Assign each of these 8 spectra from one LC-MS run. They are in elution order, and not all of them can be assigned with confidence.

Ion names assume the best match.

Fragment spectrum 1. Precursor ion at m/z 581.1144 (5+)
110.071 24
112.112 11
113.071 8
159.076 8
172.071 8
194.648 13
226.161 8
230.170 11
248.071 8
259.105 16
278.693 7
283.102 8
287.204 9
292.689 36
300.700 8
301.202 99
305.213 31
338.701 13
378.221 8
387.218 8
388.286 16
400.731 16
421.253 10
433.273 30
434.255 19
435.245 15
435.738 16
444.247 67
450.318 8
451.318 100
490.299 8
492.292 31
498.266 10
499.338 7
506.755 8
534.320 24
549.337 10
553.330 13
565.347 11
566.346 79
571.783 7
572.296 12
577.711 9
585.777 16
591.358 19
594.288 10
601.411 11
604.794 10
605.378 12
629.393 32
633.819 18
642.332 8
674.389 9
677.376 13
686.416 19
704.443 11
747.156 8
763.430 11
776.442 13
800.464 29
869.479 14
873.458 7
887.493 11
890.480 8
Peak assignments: -
Best candidate: no peptide assigned

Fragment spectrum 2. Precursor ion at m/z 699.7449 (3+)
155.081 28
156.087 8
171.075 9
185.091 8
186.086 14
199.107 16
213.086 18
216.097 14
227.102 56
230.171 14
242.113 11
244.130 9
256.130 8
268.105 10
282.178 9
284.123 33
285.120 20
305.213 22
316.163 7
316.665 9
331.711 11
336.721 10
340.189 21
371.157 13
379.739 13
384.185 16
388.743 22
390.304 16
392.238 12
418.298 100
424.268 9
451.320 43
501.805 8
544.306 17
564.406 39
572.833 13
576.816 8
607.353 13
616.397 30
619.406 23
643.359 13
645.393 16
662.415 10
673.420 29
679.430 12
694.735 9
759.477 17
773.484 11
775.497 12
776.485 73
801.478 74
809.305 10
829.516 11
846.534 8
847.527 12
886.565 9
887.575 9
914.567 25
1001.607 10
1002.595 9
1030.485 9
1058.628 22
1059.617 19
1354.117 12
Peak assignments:
451.320 → y1 +K[+304.2071]
564.406 → y2 +L
679.430 → y3 +D
776.485 → y4 +P
388.743 → y4++
847.527 → y5 +A
424.268 → y5++
418.298 → b1 +[+304.2071]-L
662.415 → y3-NH3
331.711 → y3-NH3++
379.739 → y4-H2O++
829.516 → y5-H2O
572.833 → b8-H2O++
390.304 → a1
256.130 → int(SAP)
284.123 → int(APD)
371.157 → int(SAPD)
305.213 → tag ion
Best candidate: [+304.2071]-LSRLATN[+0.9840]TSAPDLK[+304.2071] picked at isotope +1, 55%; alternatively something else, 45%

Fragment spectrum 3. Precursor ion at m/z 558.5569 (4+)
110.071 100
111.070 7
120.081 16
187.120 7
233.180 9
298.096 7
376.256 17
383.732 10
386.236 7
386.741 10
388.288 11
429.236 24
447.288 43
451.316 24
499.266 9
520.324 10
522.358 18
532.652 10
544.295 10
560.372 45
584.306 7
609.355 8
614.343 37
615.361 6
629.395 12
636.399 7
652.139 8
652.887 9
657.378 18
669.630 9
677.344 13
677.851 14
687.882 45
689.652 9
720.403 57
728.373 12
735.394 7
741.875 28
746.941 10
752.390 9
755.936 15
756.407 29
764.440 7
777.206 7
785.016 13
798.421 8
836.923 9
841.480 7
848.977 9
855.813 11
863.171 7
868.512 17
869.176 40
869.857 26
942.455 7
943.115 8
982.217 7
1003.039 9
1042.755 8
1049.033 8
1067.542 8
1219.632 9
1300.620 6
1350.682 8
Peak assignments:
451.316 → y1 +K[+304.2071]
522.358 → y2 +A
636.399 → y3 +N
614.343 → y8++
687.882 → y9++ +F
756.407 → y10++ +H
376.256 → b1 +[+304.2071]-A
447.288 → b2 +A
560.372 → b3 +L
720.403 → b4 +C[+57.0215]
429.236 → b5++ +H
677.344 → b9++
741.875 → b10++ +E
798.421 → b11++ +L
499.266 → y6-H2O++
298.096 → int(C[+57.0215]H)
110.071 → immonium H
120.081 → immonium F
677.851 → b9++ 13C
Best candidate: [+304.2071]-AALC[+57.0215]HFIVDELNAK[+304.2071], carrying a sodium ion in place of a proton (+21.982 Da) at an undetermined site, 90%

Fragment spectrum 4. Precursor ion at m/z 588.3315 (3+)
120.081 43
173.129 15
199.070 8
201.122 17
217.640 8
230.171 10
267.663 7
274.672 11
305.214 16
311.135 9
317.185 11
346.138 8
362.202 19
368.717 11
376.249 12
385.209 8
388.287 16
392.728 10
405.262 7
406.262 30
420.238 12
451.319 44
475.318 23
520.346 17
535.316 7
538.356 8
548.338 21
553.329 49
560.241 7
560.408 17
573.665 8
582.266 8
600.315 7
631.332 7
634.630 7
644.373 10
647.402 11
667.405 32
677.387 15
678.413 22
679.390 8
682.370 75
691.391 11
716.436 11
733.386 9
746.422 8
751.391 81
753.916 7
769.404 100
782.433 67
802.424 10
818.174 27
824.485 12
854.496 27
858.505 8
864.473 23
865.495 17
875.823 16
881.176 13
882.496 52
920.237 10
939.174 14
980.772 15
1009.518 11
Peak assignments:
451.319 → y1 +K[+304.2071]
520.346 → y2 +S[-18.0106]
667.405 → y3 +F
782.433 → y4 +D
406.262 → b1 +[+304.2071]-T
553.329 → b2 +F
682.370 → b3 +E
769.404 → b4 +S
882.496 → b5 +L
535.316 → b2-H2O
751.391 → b4-H2O
864.473 → b5-H2O
854.496 → a5
173.129 → int(SL-CO)
201.122 → int(SL)
120.081 → immonium F
305.214 → tag ion
Best candidate: [+304.2071]-TFESLVDFS[-18.0106]K[+304.2071], 85%; alternatively something else, 15%

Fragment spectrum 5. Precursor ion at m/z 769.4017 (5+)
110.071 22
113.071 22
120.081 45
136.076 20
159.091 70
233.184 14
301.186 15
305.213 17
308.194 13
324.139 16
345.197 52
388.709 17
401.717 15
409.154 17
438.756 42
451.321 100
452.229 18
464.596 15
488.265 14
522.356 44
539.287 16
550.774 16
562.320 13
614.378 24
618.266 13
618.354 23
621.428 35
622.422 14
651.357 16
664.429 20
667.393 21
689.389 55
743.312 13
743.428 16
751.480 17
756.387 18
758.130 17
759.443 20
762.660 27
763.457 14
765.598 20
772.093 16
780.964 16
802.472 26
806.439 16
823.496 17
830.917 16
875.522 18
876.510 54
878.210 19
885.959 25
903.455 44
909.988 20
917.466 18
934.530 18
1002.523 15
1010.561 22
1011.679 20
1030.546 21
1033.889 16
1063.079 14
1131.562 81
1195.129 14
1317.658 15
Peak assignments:
451.321 → y1 +K[+304.2071]
522.356 → y2 +A
621.428 → y3 +V
618.354 → b3 +[+304.2071]-ANQ
689.389 → b4 +A
802.472 → b5 +I
765.598 → prec-NH3^5
305.213 → tag ion
Best candidate: [+304.2071]-ANQAIQM[+15.9949]AC[+57.0215]QSLGEPGC[+57.0215]TQAQVLSAATIVAK[+304.2071] picked at isotope +2, 35%; alternatively [+304.2071]-ANQAIQM[+15.9949]AC[+57.0215]QSLGEPGC[+57.0215]TQAQ[+0.9840]VLSAATIVAK[+304.2071] picked at isotope +1, 10%; alternatively [+304.2071]-ANQAIQM[+15.9949]AC[+57.0215]QSLGEPGC[+57.0215]TQ[+0.9840]AQVLSAATIVAK[+304.2071] picked at isotope +1, 5%; alternatively something else, 50%
Either deamidation, or the instrument picked a heavier isotope.

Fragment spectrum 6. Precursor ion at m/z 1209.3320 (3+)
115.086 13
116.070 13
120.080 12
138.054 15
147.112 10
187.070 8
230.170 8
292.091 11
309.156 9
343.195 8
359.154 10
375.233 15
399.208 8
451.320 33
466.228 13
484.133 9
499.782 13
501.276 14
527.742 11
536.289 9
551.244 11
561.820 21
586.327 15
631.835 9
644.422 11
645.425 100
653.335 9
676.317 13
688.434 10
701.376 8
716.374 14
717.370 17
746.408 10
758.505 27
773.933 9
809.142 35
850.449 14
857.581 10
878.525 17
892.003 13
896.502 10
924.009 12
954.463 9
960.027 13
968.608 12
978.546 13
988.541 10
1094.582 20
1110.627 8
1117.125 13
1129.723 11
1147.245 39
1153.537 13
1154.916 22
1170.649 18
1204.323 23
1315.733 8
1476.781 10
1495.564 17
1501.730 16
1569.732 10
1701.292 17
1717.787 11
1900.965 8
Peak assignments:
451.320 → y1 +K[+304.2071]
645.425 → y3 +PP
758.505 → y4 +L
857.581 → y5 +V
536.289 → b7++
1170.649 → b8 +V
968.608 → y6-NH3
1476.781 → y23-NH3++
343.195 → int(TIQ)
359.154 → int(TEQ)
120.080 → immonium F
Best candidate: [+304.2071]-TIHSEQAVFDIYYPTEQVTIQVLPPK[+304.2071] picked at isotope +1, 60%; alternatively something else, 40%

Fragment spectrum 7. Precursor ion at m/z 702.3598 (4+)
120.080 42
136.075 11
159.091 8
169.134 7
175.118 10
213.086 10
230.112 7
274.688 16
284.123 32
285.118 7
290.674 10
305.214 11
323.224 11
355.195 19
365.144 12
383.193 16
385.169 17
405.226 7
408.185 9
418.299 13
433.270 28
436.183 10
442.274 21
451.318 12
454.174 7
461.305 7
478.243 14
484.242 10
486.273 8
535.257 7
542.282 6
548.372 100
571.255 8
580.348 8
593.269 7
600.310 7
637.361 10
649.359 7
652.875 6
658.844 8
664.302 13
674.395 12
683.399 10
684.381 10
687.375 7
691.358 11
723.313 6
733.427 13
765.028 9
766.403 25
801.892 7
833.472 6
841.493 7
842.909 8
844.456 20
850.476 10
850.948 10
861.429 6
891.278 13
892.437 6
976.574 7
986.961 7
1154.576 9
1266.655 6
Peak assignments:
175.118 → y1 +R
478.243 → y4 +MAT
593.269 → y5 +D
664.302 → y6 +A
1266.655 → y11
433.270 → b1 +[+304.2071]-Q
637.361 → b3 +FG
766.403 → b4 +E
284.123 → int(GEP)
120.080 → immonium F
136.075 → immonium Y
305.214 → tag ion
Best candidate: [+304.2071]-QFGEPLASNQYLQFTLADMATR picked at isotope +1, 90%

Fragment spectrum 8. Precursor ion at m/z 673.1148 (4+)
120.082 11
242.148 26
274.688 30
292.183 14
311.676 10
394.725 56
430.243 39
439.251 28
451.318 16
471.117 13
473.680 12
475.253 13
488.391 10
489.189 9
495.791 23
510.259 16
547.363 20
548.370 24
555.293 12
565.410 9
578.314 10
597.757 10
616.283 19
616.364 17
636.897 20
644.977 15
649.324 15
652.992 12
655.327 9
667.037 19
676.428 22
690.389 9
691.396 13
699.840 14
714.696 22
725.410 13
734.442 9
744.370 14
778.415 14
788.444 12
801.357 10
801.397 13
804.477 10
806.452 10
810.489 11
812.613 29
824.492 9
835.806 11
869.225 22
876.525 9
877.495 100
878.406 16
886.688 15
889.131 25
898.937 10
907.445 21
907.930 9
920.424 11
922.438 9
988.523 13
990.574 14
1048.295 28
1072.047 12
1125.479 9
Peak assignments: -
Best candidate: unknown

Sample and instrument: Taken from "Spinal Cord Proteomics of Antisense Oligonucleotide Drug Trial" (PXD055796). Biological source: Homo sapiens. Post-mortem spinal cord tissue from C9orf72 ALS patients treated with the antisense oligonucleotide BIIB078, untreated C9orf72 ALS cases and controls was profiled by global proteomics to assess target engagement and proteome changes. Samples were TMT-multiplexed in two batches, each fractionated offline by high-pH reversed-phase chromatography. Sample conditions: run type: fraction series; material: spinal cord tissue; extract: high-pH reversed-phase peptide fraction; fraction: 05. enzyme=trypsin. Tandem mass spectra were obtained on Orbitrap Astral by means of HCD fragmentation.